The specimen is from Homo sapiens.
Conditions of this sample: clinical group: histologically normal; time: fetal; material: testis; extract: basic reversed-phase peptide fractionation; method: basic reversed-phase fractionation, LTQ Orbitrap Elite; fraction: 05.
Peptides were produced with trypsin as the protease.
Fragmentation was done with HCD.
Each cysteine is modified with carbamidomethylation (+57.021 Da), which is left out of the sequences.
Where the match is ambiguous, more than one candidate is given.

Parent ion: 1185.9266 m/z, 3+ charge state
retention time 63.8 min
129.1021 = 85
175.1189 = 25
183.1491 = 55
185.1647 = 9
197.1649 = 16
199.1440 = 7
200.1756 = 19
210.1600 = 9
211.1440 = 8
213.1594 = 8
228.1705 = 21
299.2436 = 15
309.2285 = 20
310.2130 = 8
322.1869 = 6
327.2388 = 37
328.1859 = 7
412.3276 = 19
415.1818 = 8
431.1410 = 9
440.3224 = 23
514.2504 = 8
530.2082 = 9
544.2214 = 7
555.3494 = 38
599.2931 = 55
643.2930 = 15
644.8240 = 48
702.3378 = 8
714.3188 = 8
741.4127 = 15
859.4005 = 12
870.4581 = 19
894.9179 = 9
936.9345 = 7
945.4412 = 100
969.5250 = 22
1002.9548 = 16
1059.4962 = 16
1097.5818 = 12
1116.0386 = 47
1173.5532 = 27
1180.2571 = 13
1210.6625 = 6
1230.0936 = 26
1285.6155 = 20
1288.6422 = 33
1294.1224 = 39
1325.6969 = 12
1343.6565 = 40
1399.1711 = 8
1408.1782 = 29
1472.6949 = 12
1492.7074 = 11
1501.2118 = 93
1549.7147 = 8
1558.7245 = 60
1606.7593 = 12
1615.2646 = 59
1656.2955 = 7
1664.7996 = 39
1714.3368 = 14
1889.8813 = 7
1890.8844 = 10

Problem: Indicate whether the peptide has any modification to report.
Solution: No reportable modification.

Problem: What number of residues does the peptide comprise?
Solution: It has 31 residues.

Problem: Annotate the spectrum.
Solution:
175.1189  y1
322.1869  y2
599.2931  y4
714.3188  y5
1288.6422  y10
644.8240  y10^2
702.3378  y11^2
859.4005  y14^2
894.9179  y15^2
1889.8813  y16
945.4412  y16^2
1002.9548  y17^2
1059.4962  y18^2
1116.0386  y19^2
1173.5532  y20^2
1230.0936  y21^2
1294.1224  y22^2
1408.1782  y24^2
1472.6949  y25^2
1501.2118  y26^2
1558.7245  y27^2
1615.2646  y28^2
1664.7996  y29^2
1714.3368  y30^2
228.1705  b2
327.2388  b3
440.3224  b4
555.3494  b5
741.4127  b7
870.4581  b8
969.5250  b9
1097.5818  b10
1210.6625  b11
1325.6969  b12
936.9345  y16-17^2
1285.6155  y22-17^2
1399.1711  y24-18^2
1492.7074  y26-17^2
1549.7147  y27-18^2
1606.7593  y28-17^2
1656.2955  y29-17^2
210.1600  b2-18
211.1440  b2-17
309.2285  b3-18
310.2130  b3-17
200.1756  a2
299.2436  a3
412.3276  a4
1180.2571  precursor-17^3
185.1647  internal VL-28
199.1440  internal VV
213.1594  internal VL
328.1859  internal VLD
415.1818  internal LDGE
431.1410  internal DGEE
1890.8844  y16 M+1

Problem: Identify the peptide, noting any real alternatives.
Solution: KVVLDGEEVQIDILDTAGQEDYAAIRDNYFR
Reliability: 99%

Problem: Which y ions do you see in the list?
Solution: y1, y2, y4, y5, y10, y11, y14, y15, y16, y17, y18, y19, y20, y21, y22, y24, y25, y26, y27, y28, y29 and y30.

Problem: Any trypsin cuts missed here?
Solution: 2 left uncut: after K1 and R26.

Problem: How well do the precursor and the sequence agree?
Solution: Calc. m/z 1185.9249, error +1.4 ppm.

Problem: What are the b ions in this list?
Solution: b2, b3, b4, b5, b7, b8, b9, b10, b11 and b12.